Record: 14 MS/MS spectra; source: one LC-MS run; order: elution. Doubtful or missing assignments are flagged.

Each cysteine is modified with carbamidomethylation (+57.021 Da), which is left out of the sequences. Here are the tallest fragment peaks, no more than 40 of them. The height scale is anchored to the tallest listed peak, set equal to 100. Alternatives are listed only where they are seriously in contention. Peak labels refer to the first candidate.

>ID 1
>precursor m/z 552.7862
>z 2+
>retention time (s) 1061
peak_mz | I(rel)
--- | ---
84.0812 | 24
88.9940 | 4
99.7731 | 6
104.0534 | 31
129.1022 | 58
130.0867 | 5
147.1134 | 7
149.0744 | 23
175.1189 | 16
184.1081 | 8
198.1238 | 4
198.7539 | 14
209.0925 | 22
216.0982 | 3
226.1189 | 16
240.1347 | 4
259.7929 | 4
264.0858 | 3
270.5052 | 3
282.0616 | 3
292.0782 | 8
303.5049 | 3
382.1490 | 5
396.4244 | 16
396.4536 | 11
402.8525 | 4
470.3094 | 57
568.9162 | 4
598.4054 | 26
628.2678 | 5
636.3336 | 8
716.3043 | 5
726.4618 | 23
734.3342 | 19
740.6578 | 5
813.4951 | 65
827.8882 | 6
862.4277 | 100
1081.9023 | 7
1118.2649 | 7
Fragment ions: 175.1189 y1, 470.3094 y4, 598.4054 y5, 726.4618 y6, 813.4951 y7, 292.0782 b2, 264.0858 a2, 84.0812 imm K-17, 104.0534 imm M
Best candidate: MCSQKPVVR - near certain, 99%

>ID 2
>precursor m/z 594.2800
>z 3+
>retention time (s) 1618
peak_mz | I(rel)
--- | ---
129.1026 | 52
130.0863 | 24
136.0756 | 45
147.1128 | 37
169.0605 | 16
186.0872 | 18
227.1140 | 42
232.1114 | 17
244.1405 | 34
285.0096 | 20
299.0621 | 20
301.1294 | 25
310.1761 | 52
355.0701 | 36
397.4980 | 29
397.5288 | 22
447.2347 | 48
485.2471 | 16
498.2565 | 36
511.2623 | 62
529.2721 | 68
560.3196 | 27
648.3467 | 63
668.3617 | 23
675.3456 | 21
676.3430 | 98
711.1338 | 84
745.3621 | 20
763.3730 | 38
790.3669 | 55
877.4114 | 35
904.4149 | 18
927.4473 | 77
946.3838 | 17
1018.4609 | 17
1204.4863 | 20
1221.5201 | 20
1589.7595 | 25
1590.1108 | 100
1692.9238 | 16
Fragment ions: 147.1128 y1, 310.1761 y2, 447.2347 y3, 560.3196 y4, 675.3456 y5, 790.3669 y6, 904.4149 y7, 1018.4609 y8, 244.1405 b2, 529.2721 b5, 676.3430 b6, 763.3730 b7, 877.4114 b8, 1221.5201 b11, 129.1026 y1-18, 130.0863 y1-17, 227.1140 b2-17, 511.2623 b5-18, 745.3621 b7-18, 1204.4863 b11-17, 648.3467 a6, 301.1294 internal HY, 136.0756 imm Y
Best candidate: SRPTSFSNNDDIHYK - near certain, 99%

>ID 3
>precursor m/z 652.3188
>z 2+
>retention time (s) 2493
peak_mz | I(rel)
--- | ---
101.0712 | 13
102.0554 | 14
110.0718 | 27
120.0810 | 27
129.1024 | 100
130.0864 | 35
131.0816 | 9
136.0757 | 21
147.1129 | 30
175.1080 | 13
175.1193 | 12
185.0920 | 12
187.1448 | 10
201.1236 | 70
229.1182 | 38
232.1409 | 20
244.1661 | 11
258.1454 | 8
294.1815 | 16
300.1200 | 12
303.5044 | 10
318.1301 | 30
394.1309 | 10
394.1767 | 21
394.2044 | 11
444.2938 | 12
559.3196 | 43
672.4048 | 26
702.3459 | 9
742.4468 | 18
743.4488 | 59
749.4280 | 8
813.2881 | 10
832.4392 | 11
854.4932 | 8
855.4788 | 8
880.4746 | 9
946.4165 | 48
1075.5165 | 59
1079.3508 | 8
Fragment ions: 175.1193 y1, 232.1409 y2, 444.2938 y4, 559.3196 y5, 672.4048 y6, 832.4392 y7, 1075.5165 y9, 229.1182 b2, 201.1236 a2, 102.0554 imm E
Best candidate: VEENCIDLVGR - near certain, 99%

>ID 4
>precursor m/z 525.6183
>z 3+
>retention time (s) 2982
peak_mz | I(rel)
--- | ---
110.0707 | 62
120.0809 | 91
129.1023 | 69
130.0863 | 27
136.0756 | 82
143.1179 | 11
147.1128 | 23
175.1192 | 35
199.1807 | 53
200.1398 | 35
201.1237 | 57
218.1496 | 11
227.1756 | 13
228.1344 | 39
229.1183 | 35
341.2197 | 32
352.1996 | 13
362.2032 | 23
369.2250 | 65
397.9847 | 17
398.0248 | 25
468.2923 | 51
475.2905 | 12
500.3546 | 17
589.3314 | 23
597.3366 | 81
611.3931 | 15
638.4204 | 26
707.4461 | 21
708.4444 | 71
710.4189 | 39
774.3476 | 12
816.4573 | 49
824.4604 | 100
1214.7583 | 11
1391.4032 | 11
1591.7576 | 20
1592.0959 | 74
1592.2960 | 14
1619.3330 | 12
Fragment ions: 147.1128 y1, 218.1496 y2, 362.2032 y4, 475.2905 y5, 589.3314 y6, 816.4573 y8, 129.1023 y1-18, 130.0863 y1-17, 200.1398 y2-18, 201.1237 y2-17, 143.1179 a2
Best candidate: LGDSTATINLNIGSAK - very likely, 90%

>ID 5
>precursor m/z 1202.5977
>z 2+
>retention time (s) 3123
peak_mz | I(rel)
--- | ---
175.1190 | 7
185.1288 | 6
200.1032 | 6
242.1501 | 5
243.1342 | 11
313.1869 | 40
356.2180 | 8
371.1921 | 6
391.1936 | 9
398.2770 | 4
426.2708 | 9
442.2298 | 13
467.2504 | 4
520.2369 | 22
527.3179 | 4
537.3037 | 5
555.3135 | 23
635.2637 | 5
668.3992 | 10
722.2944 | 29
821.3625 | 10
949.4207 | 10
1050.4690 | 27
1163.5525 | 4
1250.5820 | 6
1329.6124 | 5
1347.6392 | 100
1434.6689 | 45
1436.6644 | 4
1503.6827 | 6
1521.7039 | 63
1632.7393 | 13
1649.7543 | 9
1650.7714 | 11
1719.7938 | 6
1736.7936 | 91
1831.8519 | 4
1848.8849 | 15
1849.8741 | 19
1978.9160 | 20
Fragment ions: 175.1190 y1, 391.1936 y3, 520.2369 y4, 635.2637 y5, 722.2944 y6, 821.3625 y7, 949.4207 y8, 1050.4690 y9, 1163.5525 y10, 1250.5820 y11, 1347.6392 y12, 1434.6689 y13, 1521.7039 y14, 1649.7543 y15, 1736.7936 y16, 1849.8741 y17, 1978.9160 y18, 185.1288 b2, 313.1869 b3, 426.2708 b4, 555.3135 b5, 668.3992 b6, 1503.6827 y14-18, 1632.7393 y15-17, 1831.8519 y17-18, 537.3037 b5-18, 398.2770 a4, 527.3179 a5, 200.1032 internal AQ, 242.1501 internal QI, 243.1342 internal IE, 356.2180 internal IEI, 371.1921 internal QIE, 442.2298 internal AQIE, 1650.7714 y15+i
Best candidate: LAQIEISQSSPSLTQVSDESER - near certain, 99%

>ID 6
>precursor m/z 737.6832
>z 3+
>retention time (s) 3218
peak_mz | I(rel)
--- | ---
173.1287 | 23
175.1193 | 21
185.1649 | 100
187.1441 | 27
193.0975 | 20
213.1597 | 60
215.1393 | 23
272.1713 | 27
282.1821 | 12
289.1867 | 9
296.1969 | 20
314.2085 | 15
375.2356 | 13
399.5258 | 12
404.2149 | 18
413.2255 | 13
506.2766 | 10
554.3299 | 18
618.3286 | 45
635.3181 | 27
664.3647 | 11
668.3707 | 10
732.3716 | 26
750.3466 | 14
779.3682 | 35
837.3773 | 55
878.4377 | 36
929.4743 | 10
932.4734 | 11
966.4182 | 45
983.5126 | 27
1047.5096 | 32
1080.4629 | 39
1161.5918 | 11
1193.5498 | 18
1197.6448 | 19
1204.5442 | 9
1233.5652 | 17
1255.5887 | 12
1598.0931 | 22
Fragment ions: 175.1193 y1, 375.2356 y3, 506.2766 y4, 635.3181 y5, 750.3466 y6, 837.3773 y7, 966.4182 y8, 1080.4629 y9, 1193.5498 y10, 213.1597 b2, 282.1821 b3-18, 185.1649 a2, 187.1441 internal LT-28, 215.1393 internal LT, 296.1969 internal LSL-18, 314.2085 internal LSL
Best candidate: VLSLTNNEM[+15.9949]LNESDEMSIR - near certain, 99%

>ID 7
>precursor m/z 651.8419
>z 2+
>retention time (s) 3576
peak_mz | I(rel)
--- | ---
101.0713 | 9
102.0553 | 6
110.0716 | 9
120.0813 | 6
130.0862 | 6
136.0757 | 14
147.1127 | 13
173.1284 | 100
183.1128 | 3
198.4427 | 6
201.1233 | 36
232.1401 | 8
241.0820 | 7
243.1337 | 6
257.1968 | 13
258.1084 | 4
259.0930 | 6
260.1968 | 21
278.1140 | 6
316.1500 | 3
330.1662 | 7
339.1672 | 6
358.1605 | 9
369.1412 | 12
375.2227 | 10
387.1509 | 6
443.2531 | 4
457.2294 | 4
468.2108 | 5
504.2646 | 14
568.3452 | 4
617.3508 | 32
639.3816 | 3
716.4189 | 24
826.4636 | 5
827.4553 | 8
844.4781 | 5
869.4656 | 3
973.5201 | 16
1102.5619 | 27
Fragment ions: 147.1127 y1, 260.1968 y2, 375.2227 y3, 504.2646 y4, 617.3508 y5, 716.4189 y6, 844.4781 y7, 973.5201 y8, 1102.5619 y9, 201.1233 b2, 330.1662 b3, 130.0862 y1-17, 826.4636 y7-18, 827.4553 y7-17, 183.1128 b2-18, 173.1284 a2, 241.0820 internal EE-18, 243.1337 internal LE, 258.1084 internal EQ, 259.0930 internal EE, 358.1605 internal LED, 369.1412 internal EEQ-18, 387.1509 internal EEQ, 457.2294 internal VLED, 101.0713 imm Q, 102.0553 imm E
Best candidate: SLEEQVLEDIK - near certain, 99%

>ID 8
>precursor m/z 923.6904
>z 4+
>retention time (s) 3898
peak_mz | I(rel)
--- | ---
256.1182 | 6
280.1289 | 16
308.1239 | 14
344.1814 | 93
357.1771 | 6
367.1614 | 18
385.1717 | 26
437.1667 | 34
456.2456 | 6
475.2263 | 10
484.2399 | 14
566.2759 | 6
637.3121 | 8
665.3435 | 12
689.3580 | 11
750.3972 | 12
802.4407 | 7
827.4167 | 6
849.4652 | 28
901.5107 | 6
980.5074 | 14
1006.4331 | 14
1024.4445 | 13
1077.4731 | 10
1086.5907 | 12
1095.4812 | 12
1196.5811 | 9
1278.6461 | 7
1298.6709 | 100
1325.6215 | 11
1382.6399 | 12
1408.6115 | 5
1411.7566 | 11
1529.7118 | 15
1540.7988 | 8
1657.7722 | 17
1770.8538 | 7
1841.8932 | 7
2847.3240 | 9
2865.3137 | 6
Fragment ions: 344.1814 y3, 827.4167 y8, 637.3121 b6, 750.3972 b7, 849.4652 b8, 980.5074 b9, 1196.5811 b11, 1325.6215 b12, 1382.6399 b13, 1529.7118 b14, 1657.7722 b15, 1770.8538 b16, 1841.8932 b17, 2865.3137 b30, 2847.3240 b30-18, 385.1717 internal PGTE, 484.2399 internal PGTEV, 566.2759 internal PSHML, 665.3435 internal PSHMLV
Best candidate: IAPSHMLVMTDEGFQIAGAAEGGGHSAASAPGTEVPVE - very likely, 90%

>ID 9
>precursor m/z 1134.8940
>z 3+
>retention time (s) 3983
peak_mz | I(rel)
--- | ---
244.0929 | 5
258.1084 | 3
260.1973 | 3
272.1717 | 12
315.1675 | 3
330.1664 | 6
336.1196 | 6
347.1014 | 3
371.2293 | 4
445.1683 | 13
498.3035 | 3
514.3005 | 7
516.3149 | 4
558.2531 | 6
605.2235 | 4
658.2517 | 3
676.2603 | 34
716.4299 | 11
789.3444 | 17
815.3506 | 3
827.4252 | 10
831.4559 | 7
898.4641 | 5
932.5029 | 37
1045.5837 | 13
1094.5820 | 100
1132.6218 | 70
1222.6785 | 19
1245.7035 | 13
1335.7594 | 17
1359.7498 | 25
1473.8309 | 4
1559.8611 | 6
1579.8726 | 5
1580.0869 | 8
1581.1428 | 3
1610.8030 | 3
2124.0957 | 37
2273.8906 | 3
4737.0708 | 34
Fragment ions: 260.1973 y2, 516.3149 y4, 716.4299 y6, 831.4559 y7, 932.5029 y8, 1045.5837 y9, 1132.6218 y10, 1245.7035 y11, 1359.7498 y12, 1559.8611 y14, 445.1683 b4, 558.2531 b5, 815.3506 b7, 371.2293 y3-17, 498.3035 y4-18, 315.1675 internal LSN, 330.1664 internal ITD
Best candidate: NSNEIQENQSQLSNEQSLNISITDSLQQLK - very likely, 90%

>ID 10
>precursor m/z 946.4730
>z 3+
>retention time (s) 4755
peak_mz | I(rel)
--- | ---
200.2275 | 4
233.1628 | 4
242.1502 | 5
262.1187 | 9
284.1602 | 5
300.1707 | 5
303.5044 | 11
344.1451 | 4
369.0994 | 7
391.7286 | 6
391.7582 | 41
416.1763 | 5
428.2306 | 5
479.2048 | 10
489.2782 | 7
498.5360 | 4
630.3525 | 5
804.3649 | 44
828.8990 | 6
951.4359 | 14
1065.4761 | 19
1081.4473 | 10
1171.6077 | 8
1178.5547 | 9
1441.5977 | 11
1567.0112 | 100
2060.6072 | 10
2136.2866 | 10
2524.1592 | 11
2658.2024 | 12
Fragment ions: 479.2048 y4, 804.3649 y7, 951.4359 y8, 1065.4761 y9, 1178.5547 y10, 300.1707 b2, 428.2306 b3
Best candidate: LWQLTELPTQSFTNLNFPVESGCR - very likely, 90%

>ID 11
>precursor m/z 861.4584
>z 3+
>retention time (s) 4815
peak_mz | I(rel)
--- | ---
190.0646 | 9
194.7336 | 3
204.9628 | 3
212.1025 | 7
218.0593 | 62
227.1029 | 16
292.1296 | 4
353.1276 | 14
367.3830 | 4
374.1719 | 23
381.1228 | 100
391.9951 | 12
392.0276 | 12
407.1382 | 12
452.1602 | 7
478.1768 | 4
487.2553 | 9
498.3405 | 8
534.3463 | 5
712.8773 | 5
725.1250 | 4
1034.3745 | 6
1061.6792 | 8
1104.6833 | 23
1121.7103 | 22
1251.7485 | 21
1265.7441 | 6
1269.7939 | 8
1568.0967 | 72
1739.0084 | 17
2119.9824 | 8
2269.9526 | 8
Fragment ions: 498.3405 y4, 1121.7103 y10, 218.0593 b2, 381.1228 b3, 452.1602 b4, 1104.6833 y10-17, 1251.7485 y11-17, 190.0646 a2, 353.1276 a3, 227.1029 internal PE, 292.1296 internal GYA, 374.1719 internal FPE, 487.2553 internal PEFI
Best candidate: CGYAGATFPEFIFPSLIGRPILR - toss-up, 60%

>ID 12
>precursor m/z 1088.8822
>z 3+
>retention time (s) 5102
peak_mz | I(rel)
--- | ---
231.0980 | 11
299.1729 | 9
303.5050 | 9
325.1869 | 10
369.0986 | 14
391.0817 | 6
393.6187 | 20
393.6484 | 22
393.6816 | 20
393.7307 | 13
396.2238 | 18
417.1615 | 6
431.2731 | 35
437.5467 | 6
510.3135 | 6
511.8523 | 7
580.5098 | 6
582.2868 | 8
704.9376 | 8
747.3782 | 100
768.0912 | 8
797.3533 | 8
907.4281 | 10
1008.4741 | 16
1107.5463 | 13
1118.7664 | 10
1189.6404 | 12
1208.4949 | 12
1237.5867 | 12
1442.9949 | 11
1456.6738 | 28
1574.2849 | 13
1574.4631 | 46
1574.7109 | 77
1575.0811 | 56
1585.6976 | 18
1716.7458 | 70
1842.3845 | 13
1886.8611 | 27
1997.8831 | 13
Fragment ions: 431.2731 y4, 907.4281 y8, 1008.4741 y9, 1107.5463 y10, 1456.6738 y13, 1585.6976 y14, 1716.7458 y15, 1886.8611 y17, 1997.8831 y18-17, 1574.2849 y29-18(2+), 299.1729 internal INA, 325.1869 internal PIN, 396.2238 internal PINA, 417.1615 internal TEAD
Best candidate: VLITEADPINALQAVMEGYEVTTMEDGAKR - very likely, 90%

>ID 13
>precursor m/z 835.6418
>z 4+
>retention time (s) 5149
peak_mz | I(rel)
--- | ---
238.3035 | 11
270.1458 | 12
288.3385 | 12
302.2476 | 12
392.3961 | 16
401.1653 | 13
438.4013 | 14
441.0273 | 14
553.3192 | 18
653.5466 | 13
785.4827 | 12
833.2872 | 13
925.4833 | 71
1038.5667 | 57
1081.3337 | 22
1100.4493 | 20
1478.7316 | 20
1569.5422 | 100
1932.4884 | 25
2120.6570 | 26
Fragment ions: 553.3192 y4, 925.4833 y8, 1038.5667 y9
Best candidate: DTDSDPSDPGLPDEYQLEDLVLGISDHIQR - toss-up, 60%

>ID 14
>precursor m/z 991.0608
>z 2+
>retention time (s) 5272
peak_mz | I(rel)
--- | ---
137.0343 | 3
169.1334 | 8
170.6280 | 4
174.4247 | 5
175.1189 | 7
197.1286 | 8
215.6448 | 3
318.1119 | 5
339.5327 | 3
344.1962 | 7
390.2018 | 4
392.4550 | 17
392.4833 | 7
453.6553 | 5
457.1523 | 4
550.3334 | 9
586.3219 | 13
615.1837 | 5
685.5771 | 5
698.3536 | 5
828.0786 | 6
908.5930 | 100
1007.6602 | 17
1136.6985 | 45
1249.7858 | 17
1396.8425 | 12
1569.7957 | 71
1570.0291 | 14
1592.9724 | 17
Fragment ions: 175.1189 y1, 908.5930 y8, 1007.6602 y9, 1136.6985 y10, 1249.7858 y11, 1396.8425 y12, 1592.9724 y14, 318.1119 b3, 169.1334 internal PV-28, 197.1286 internal PV, 344.1962 internal PVF, 390.2018 internal FLE, 586.3219 internal PVFLE
Best candidate: MADAPVFLEVPIPLLTVR - very likely, 90%

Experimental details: Biological source: Schistosoma mansoni. The sample: material: esophageal fragment; time: adult, 45 days after mouse infection. Proteolytic enzyme: trypsin.